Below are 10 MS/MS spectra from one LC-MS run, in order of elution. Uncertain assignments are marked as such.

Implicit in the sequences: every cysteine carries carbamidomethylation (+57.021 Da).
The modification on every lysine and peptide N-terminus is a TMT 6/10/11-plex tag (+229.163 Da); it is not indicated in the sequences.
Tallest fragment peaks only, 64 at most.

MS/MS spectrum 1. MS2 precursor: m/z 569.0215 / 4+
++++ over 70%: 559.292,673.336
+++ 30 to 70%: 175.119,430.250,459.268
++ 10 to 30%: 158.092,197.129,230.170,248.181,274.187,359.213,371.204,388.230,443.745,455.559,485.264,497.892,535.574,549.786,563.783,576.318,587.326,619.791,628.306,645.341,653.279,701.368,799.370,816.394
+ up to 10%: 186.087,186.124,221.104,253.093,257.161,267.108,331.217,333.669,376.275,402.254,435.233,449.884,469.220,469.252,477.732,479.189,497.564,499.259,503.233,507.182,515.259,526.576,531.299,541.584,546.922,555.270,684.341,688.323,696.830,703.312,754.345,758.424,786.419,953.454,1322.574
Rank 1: EAENLM(+15.99)QEEHDNQANVR selected as M+1
Estimated probability: 90%
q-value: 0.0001 | Stretches of unproven order: M6-E9
Explained peaks:
175.119 y1
274.187 y2
388.230 y3
459.268 y4
587.326 y5
701.368 y6
816.394 y7
953.454 y8
359.213 b1
430.250 b2
559.292 b3
673.336 b4
786.419 b5
158.092 y1-NH3
257.161 y2-NH3
371.204 y3-NH3
684.341 y6-NH3
799.370 y7-NH3
1322.574 y11-NH3
331.217 a1
402.254 a2
531.299 a3
645.341 a4
758.424 a5
186.087 internal AN
253.093 internal HD
267.108 internal EH
230.170 intact tag

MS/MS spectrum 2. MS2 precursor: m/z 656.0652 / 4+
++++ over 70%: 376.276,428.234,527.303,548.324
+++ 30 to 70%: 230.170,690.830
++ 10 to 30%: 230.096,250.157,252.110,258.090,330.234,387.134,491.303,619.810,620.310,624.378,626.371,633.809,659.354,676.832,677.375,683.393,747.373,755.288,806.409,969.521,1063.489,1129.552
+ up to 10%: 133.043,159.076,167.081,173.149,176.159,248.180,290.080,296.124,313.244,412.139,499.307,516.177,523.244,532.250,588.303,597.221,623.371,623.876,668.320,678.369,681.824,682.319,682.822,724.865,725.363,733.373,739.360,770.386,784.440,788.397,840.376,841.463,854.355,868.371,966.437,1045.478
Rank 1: M(+15.99)DVVGTGQCHNIPCEEGDK selected as M+1
Estimated probability: 85%
Close rivals: other (15%)
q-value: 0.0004 | Stretches of unproven order: M1-I12
Explained peaks:
376.276 y1
491.303 y2
548.324 y3
806.409 y5
966.437 y6
1063.489 y7
532.250 y7++
659.354 y4-H2O
788.397 y5-H2O
1045.478 y7-H2O
523.244 y7-H2O++
428.234 b2-CH4SO
527.303 b3-CH4SO
626.371 b4-CH4SO
683.393 b5-CH4SO
784.440 b6-CH4SO
841.463 b7-CH4SO
969.521 b8-CH4SO
1129.552 b9-CH4SO
387.134 internal PCE
412.139 internal CHN
516.177 internal PCEE
133.043 imm C(cam)
230.170 intact tag

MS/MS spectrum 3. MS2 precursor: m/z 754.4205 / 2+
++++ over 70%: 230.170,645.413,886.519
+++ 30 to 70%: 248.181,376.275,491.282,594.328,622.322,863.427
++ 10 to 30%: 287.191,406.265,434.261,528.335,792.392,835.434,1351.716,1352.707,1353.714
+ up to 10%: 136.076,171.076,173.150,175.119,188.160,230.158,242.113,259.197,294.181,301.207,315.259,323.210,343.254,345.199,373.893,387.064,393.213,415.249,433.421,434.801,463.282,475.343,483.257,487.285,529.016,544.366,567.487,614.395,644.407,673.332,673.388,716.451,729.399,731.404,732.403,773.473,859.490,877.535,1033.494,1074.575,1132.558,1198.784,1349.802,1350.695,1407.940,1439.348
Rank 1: GFGMP(+15.99)GAP(+15.99)GVK
Estimated probability: 75%
Close rivals: other (25%)
Explained peaks:
376.275 y1
475.343 y2
645.413 y4
716.451 y5
773.473 y6
886.519 y7
1074.575 y9
287.191 b1
434.261 b2
491.282 b3
622.322 b4
792.392 b6
863.427 b7
1033.494 b9
1132.558 b10
259.197 a1
406.265 a2
463.282 a3
594.328 a4
835.434 a7
171.076 internal P(+15.99)G
242.113 internal P(+15.99)GA
230.170 intact tag

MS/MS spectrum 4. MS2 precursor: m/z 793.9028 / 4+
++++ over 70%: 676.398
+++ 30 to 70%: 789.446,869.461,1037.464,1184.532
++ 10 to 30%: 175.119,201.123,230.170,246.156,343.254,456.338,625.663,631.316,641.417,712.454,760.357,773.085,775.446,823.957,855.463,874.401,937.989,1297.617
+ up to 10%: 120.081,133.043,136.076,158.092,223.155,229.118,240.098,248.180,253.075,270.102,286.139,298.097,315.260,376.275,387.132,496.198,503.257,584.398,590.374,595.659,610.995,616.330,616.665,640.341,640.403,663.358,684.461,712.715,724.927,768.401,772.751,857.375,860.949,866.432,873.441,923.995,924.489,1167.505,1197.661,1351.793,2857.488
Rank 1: LIQGAPTIRGDPECHLFYNEQQEAR selected as M+1
Estimated probability: 99%
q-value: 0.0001 | Stretches of unproven order: P6-R9, G10-D11, Q22-E23
Explained peaks:
175.119 y1
246.156 y2
503.257 y4
631.316 y5
760.357 y6
874.401 y7
1037.464 y8
1184.532 y9
1297.617 y10
343.254 b1
456.338 b2
584.398 b3
641.417 b4
712.454 b5
590.374 b9++
1351.793 b11
676.398 b11++
724.927 b12++
789.446 b13++
869.461 b14++
937.989 b15++
625.663 b15+++
663.358 b16+++
158.092 y1-NH3
857.375 y7-NH3
1167.505 y9-NH3
860.949 b14-NH3++
315.260 a1
684.461 a5
270.102 internal CH-CO
298.097 internal CH
387.132 internal PEC
640.341 internal PTIRGD
120.081 imm F
133.043 imm C(cam)
136.076 imm Y
230.170 intact tag

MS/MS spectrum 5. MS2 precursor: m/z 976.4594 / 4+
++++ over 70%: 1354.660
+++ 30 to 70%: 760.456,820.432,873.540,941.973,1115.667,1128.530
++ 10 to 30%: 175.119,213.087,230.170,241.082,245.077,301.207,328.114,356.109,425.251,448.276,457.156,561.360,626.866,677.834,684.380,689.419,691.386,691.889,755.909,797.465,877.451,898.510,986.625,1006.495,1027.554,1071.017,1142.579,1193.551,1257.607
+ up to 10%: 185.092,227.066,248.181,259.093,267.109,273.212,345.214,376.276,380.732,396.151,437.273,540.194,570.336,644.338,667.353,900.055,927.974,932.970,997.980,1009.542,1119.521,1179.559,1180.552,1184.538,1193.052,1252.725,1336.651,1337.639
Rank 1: AFLQAILEHEEENEEEDEVPDDETLNQM(+15.99)IAR selected as M+1
Estimated probability: 90%
Close rivals: AFLQAILEHEEENEEEDEVP(+15.99)DDETLNQMIAR selected as M+1 (10%)
The site of the modification is ambiguous.
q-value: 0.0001 | Stretches of unproven order: V19-A30
Explained peaks (best match):
175.119 y1
301.207 b1
448.276 b2
561.360 b3
689.419 b4
760.456 b5
873.540 b6
986.625 b7
1115.667 b8
1252.725 b9
626.866 b9++
691.386 b10++
755.909 b11++
820.432 b12++
877.451 b13++
941.973 b14++
1006.495 b15++
1071.017 b16++
1128.530 b17++
1193.052 b18++
570.336 y5-CH4SO
684.380 y6-CH4SO
797.465 y7-CH4SO
898.510 y8-CH4SO
1027.554 y9-CH4SO
1142.579 y10-CH4SO
1257.607 y11-CH4SO
1354.660 y12-CH4SO
932.970 b14-H2O++
997.980 b15-NH3++
1119.521 b17-H2O++
1184.538 b18-NH3++
273.212 a1
185.092 internal PD-CO
213.087 internal PD
227.066 internal ED-H2O
241.082 internal EE-H2O
245.077 internal ED
259.093 internal EE
267.109 internal EH
328.114 internal PDD
396.151 internal EHE
457.156 internal PDDE
230.170 intact tag
691.889 b10++ M+1
1193.551 b18++ M+1

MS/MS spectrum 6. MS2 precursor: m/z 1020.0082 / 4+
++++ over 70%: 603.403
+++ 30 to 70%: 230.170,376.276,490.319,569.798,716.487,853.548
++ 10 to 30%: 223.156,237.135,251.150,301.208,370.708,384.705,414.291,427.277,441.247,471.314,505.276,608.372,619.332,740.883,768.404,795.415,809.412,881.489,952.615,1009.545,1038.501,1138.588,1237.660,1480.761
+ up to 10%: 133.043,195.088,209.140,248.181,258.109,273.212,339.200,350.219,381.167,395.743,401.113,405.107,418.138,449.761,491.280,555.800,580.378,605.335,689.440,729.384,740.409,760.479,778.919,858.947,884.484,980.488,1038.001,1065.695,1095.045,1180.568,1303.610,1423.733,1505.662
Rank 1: ALGHCLQEVWGHVGADDLCQECEDIVHILNK selected as M+3
Estimated probability: 90%
Close rivals: ALGHCLQEVWGHVGADDLCQ(+0.98)ECEDIVHILNK selected as M+2 (10%)
Deamidation and a 13C precursor both add about 1 Da.
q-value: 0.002 | Stretches of unproven order: G14-D16, L18-D24
Explained peaks (best match):
376.276 y1
490.319 y2
603.403 y3
716.487 y4
853.548 y5
427.277 y5++
952.615 y6
1065.695 y7
301.208 b1
414.291 b2
471.314 b3
608.372 b4
768.404 b5
384.705 b5++
881.489 b6
441.247 b6++
1009.545 b7
505.276 b7++
1138.588 b8
569.798 b8++
1237.660 b9
619.332 b9++
1423.733 b10
1480.761 b11
740.883 b11++
809.412 b12++
858.947 b13++
980.488 b16++
1038.001 b17++
273.212 a1
580.378 a4
740.409 a5
195.088 internal GH
209.140 internal HV-CO
223.156 internal HI-CO
237.135 internal HV
251.150 internal HI
258.109 internal QE
350.219 internal IVH
381.167 internal WGH
405.107 internal CED
418.138 internal CQE
133.043 imm C(cam)
230.170 intact tag
1038.501 b17++ M+1

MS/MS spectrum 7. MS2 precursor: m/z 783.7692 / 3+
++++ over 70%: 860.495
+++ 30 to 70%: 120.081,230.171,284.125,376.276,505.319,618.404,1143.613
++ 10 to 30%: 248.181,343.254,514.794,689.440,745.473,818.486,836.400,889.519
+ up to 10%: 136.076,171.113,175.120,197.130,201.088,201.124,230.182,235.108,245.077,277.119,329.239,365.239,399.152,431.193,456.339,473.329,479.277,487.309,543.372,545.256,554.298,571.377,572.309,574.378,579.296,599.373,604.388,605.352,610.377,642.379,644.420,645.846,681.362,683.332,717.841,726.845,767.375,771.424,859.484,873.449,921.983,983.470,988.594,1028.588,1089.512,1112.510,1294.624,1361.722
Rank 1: LLSTTDPADFAVAEALEK
Estimated probability: 99%
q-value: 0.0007 | Stretches of unproven order: P7-A8, F10-A11
Explained peaks:
376.276 y1
505.319 y2
618.404 y3
689.440 y4
818.486 y5
889.519 y6
988.594 y7
343.254 b1
456.339 b2
543.372 b3
644.420 b4
745.473 b5
860.495 b6
1028.588 b8
1143.613 b9
1361.722 b11
487.309 y2-H2O
171.113 internal AV
201.088 internal AE
201.124 internal LS
284.125 internal DPA
399.152 internal DPAD
431.193 internal PADF
120.081 imm F
230.171 intact tag

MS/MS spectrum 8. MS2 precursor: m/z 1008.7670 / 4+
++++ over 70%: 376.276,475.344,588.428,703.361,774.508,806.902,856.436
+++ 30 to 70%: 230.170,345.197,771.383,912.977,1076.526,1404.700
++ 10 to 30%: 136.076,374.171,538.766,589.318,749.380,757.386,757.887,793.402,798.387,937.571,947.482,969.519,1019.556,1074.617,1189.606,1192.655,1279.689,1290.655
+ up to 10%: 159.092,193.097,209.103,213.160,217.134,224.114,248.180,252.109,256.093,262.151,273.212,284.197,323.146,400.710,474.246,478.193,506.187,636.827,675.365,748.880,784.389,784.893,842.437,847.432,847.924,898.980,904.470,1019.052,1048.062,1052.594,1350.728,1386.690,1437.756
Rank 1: DPFNPFELTNHAVLLVGYGTDSASGM(+15.99)DYWIVK selected as M+1
Estimated probability: 99%
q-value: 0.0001 | Stretches of unproven order: P2-F3, P5-F6, G17-M26
Explained peaks:
376.276 y1
475.344 y2
588.428 y3
774.508 y4
937.571 y5
1052.594 y6
345.197 b1
589.318 b3
703.361 b4
947.482 b6
1076.526 b7
1189.606 b8
1290.655 b9
1404.700 b10
771.383 b11++
806.902 b12++
856.436 b13++
912.977 b14++
969.519 b15++
1019.052 b16++
1192.655 y8-CH4SO
1279.689 y9-CH4SO
1350.728 y10-CH4SO
1437.756 y11-CH4SO
1386.690 b10-H2O
798.387 b12-NH3++
847.432 b13-H2O++
847.924 b13-NH3++
904.470 b14-NH3++
675.365 a4
209.103 internal HA
213.160 internal VL
224.114 internal NH-CO
252.109 internal NH
284.197 internal AVL
323.146 internal NHA
374.171 internal PFE
136.076 imm Y
159.092 imm W
230.170 intact tag
1019.556 b16++ M+1

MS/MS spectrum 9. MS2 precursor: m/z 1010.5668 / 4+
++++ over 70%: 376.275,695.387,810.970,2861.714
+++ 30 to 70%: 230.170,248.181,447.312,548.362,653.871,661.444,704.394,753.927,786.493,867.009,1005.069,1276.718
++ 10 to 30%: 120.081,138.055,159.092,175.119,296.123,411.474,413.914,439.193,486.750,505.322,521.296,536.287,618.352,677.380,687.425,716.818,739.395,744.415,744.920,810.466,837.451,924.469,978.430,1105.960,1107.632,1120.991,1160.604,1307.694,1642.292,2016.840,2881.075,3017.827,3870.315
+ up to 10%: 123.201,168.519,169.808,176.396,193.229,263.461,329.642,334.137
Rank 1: GITSVVPSHQATVLLFEPSNGTLLAVMDGNVITAK selected as M+1
Estimated probability: 80%
Close rivals: GITSVVPSHQATVLLFEPSN(+0.98)GTLLAVMDGNVITAK (10%)
Deamidation and a 13C precursor both add about 1 Da.
Explained peaks (best match):
376.275 y1
447.312 y2
548.362 y3
661.444 y4
1276.718 y10
687.425 b5
786.493 b6
1107.632 b9
618.352 b10++
653.871 b11++
704.394 b12++
753.927 b13++
810.466 b14++
867.009 b15++
1005.069 b17++
1160.604 y9-NH3
695.387 b12-H2O++
744.920 b13-H2O++
120.081 imm F
230.170 intact tag
810.970 b14++ M+1

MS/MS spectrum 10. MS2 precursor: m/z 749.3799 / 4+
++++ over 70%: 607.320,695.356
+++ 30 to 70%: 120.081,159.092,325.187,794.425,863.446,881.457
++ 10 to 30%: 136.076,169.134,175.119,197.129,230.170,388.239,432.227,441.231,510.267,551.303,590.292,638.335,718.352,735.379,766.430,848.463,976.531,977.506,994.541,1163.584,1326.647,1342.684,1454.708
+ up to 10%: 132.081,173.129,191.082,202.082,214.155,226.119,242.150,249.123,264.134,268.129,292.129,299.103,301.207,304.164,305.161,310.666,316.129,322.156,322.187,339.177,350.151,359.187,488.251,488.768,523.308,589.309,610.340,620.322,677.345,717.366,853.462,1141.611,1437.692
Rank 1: ASYSGVSLFSNPVQYWEIQPSTFR selected as M+2
Estimated probability: 85%
Close rivals: ASYSGVSLFSN(+0.98)PVQYWEIQPSTFR selected as M+1 (15%)
Deamidation and a 13C precursor both add about 1 Da.
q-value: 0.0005 | Stretches of unproven order: S10-N11, P12-V13, S21-T22
Explained peaks (best match):
175.119 y1
322.187 y2
510.267 y4
607.320 y5
304.164 y5++
735.379 y6
848.463 y7
977.506 y8
1163.584 y9
1326.647 y10
1454.708 y11
301.207 b1
388.239 b2
551.303 b3
638.335 b4
695.356 b5
794.425 b6
881.457 b7
994.541 b8
1141.611 b9
1342.684 b11
305.161 y2-NH3
589.309 y5-H2O
590.292 y5-NH3
717.366 y6-H2O
718.352 y6-NH3
359.187 y6-H2O++
1437.692 y11-NH3
620.322 b4-H2O
677.345 b5-H2O
863.446 b7-H2O
976.531 b8-H2O
523.308 a3
610.340 a4
766.430 a6
853.462 a7
169.134 internal PV-CO
197.129 internal PV
202.082 internal SN
214.155 internal IQ-CO
226.119 internal QP
242.150 internal IQ
249.123 internal TF
264.134 internal QY-CO
292.129 internal QY
316.129 internal WE
322.156 internal YW-CO
325.187 internal PVQ
350.151 internal YW
488.251 internal PVQY
120.081 imm F
136.076 imm Y
159.092 imm W
230.170 intact tag

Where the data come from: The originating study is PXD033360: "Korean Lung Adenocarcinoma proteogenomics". The analysed material came from Homo sapiens. Recorded for this sample: material: lung tissue; clinical group: never-smoker lung adenocarcinoma without EGFR or ALK alteration; extract: tryptic peptides, high-pH reversed-phase fraction, global proteome; fraction: 17. The protein sample was treated with trypsin for digestion. For these measurements the instrument was Q Exactive and fragmentation was done by HCD.